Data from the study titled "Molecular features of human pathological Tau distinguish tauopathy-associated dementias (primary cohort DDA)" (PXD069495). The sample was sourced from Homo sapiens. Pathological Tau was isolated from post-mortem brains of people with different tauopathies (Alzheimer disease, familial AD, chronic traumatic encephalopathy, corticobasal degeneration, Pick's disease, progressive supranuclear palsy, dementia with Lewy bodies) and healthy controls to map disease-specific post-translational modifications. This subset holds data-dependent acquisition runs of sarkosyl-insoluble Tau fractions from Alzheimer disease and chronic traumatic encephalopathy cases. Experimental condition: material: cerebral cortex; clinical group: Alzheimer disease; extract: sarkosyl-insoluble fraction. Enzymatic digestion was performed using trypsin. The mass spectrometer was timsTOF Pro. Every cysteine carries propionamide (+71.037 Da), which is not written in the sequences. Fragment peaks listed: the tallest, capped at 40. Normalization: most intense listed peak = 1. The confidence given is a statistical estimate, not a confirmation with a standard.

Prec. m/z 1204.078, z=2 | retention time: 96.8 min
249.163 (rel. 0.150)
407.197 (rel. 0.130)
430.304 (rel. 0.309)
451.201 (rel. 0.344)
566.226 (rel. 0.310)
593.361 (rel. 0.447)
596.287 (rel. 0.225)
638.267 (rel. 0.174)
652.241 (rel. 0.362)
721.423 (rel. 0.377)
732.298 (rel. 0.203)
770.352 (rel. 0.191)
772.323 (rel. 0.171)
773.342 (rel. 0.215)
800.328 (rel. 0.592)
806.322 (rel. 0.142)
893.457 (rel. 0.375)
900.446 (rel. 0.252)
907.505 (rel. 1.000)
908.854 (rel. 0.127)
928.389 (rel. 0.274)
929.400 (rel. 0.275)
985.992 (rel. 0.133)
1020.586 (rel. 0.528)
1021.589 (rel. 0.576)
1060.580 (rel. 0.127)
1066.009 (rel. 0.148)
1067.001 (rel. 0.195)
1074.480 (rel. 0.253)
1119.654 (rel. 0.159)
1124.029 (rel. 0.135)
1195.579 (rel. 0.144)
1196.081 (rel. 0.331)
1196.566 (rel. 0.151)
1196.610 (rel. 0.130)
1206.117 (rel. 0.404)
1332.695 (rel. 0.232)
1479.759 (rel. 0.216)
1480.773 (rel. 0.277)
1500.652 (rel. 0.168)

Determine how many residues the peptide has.
19 residues.

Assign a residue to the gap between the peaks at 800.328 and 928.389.
The two peaks differ by 128.061; this matches glutamine (Q), residue mass 128.059.

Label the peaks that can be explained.
y4 430.304, y5 +Y 593.361, y6 +Q 721.423, y7 +W 907.505, y8 +I 1020.586, y9 +V 1119.654, y12 +CAD 1479.759, y17++ 1066.009, b3 +YLC 451.201, b4 +D 566.226, b6 +AY 800.328, b7 +Q 928.389, b12 1500.652, a2 249.163, precursor-NH3++ 1195.579, b7 M+1 929.400, y8 M+1 1021.589, precursor-NH3++ M+1 1196.081, y12 M+1 1480.773

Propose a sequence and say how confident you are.
YLCDAYQCADVIWQYGLLK
Match confidence: 0.99

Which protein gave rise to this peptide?
Glutathione S-transferase LANCL1 (LANCL1, O43813), residues 298 to 316.

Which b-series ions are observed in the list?
b3, b4, b6, b7 and b12.

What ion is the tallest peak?
m/z 907.505 is assigned as y7, that is, the last 7 residues (WQYGLLK), charge 1+.